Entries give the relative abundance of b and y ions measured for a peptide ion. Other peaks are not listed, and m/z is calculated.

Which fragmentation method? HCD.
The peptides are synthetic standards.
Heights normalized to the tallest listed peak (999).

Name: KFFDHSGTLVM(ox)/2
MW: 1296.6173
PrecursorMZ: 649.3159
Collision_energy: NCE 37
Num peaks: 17
166.053 999 y1
265.122 192 y2
276.171 11 b2
381.682 20 b6++
410.193 34 b7++
423.239 22 b3
438.200 32 y8++
460.717 117 b8++
517.259 54 b9++
538.266 43 b4
675.325 86 b5
762.357 37 b6
819.378 45 b7
875.393 15 y8
920.426 163 b8
1033.510 170 b9
1132.579 42 b10

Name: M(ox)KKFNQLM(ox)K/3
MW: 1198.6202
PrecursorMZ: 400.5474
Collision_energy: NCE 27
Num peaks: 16
147.113 999 y1
276.138 102 b2
294.148 422 y2
325.171 113 y5++
333.176 184 b5++
397.205 119 b6++
404.233 93 b3
407.232 690 y3
453.747 288 b7++
462.752 578 y7++
526.800 357 y8++
535.291 235 y4
551.301 210 b4
649.334 126 y5
796.402 219 y6
906.487 117 b7

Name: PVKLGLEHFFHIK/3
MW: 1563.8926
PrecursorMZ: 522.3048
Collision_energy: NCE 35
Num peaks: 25
147.113 999 y1
197.128 579 b2
260.197 469 y2
325.223 100 b3
397.256 261 y3
414.729 317 y6++
437.761 162 b8++
438.307 81 b4
479.251 105 y7++
495.329 98 b5
511.295 95 b9++
535.793 79 y8++
544.324 221 y4
564.303 354 y9++
584.829 73 b10++
620.846 599 y10++
653.359 363 b11++
684.893 897 y11++
691.393 388 y5
709.901 76 b12++
734.427 452 y12++
828.452 192 y6
957.494 144 y7
1127.600 141 y9
1168.651 63 b10

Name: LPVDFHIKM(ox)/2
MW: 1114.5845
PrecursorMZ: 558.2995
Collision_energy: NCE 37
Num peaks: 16
166.053 999 y1
211.144 339 b2
294.148 617 y2
346.183 50 y5++
403.697 66 y6++
407.232 277 y3
425.239 80 b4
453.231 133 y7++
501.758 610 y8++
544.291 300 y4
691.360 340 y5
709.367 552 b6
806.387 693 y6
822.451 48 b7
905.455 416 y7
1002.508 157 y8